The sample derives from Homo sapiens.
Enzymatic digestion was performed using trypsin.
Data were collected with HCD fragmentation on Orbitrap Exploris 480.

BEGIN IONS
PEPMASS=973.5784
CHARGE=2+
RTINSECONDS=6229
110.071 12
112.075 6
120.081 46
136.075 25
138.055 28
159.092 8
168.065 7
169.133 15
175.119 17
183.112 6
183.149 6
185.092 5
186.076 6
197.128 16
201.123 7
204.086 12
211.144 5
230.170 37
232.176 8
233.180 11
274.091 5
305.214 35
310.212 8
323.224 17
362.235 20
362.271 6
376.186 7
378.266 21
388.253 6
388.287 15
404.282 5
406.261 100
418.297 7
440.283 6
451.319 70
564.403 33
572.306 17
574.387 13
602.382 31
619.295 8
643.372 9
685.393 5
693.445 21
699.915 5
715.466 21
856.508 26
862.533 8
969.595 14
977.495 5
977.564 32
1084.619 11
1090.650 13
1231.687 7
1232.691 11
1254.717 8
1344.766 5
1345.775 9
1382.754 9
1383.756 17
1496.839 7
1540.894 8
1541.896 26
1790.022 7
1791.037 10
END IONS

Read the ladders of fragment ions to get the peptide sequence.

The precursor at m/z 973.5784, charge 2+, has a neutral mass of 1945.142 Da.

Here is the y series, read from the C-terminus and starting from water plus a proton (19.018):
y1 451.319: +432.301 = K(+304.21)
y2 564.403: +113.084 = L/I
y3 693.445: +129.042 = E
y4 856.508: +163.063 = Y
y5 969.595: +113.087 = L/I
y6 1084.619: +115.024 = D
y7 1231.687: +147.068 = F
y8 1344.766: +113.079 = L/I
y10 1540.894: +196.128 = perhaps P + V (order unknown)
Last y ion to MH+: 405.26 = T with the terminal +304.21

b series read N-terminus first; origin at a proton (1.007):
b1 406.261: +405.254 = T with the terminal +304.21
b3 602.382: +196.121 = perhaps P + V (order unknown)
b4 715.466: +113.084 = L/I
b5 862.533: +147.067 = F
b6 977.564: +115.031 = D
b7 1090.650: +113.086 = L/I
b9 1382.754: +292.104 = perhaps E + Y (order unknown)
Beyond the last b ion, up to the whole peptide (MH+, less water): 545.38 = perhaps K(+304.21) + L/I (order unknown)

What the steps support is (+304.21)-T<gap 196.121>LFDLYELK(+304.21); they leave the rest open. Read L as L or I.

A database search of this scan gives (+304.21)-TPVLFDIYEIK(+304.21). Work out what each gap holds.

PV weighs 196.121, for the gap of 196.121.
The whole peptide comes to 1945.142 Da, against 1945.142 measured.

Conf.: 99%
Peak annotations: y1 at 451.319; y2 at 564.403; y3 at 693.445; y4 at 856.508; y5 at 969.595; y6 at 1084.619; y7 at 1231.687; y8 at 1344.766; y10 at 1540.894; b1 at 406.261; b3 at 602.382; b4 at 715.466; b5 at 862.533; b6 at 977.564; b7 at 1090.650; b9 at 1382.754; a1 at 378.266; a3 at 574.387; int(PV-CO) at 169.133; int(PV) at 197.128; int(PVL) at 310.212; int(LFD) at 376.186; int(PVLFD) at 572.306; int(PVLFDI) at 685.393; F immonium at 120.081; Y immonium at 136.075; intact tag at 305.214; y8 isotope at 1345.775